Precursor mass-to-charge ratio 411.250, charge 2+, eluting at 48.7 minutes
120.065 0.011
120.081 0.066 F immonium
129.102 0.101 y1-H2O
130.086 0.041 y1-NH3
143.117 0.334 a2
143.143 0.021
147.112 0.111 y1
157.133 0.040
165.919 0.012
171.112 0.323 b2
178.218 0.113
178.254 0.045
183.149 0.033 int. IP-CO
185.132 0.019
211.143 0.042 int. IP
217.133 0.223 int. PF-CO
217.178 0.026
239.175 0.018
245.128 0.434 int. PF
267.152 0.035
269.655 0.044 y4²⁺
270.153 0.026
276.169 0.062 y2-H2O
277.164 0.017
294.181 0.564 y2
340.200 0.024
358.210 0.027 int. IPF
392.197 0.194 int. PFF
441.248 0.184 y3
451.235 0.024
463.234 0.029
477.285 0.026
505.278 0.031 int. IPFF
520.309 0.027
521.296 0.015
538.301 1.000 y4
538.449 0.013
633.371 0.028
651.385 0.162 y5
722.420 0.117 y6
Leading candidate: VAIPFFK (high)
Elemental formula: C43H64N8O8
Cleavages seen: 6 of 6
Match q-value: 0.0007
Protein match: Uncharacterized protein (I4F81_012622, A0ACC3CJL4)
Order not fixed by the main ion series: none

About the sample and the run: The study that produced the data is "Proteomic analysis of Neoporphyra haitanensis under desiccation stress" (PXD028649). Taxonomy: Pyropia haitanensis. Sample conditions: material: thalli; treatment: desiccation to 5% relative water content. The proteins had been digested by trypsin. Fragment spectra were generated by HCD and measured on Orbitrap Fusion Lumos.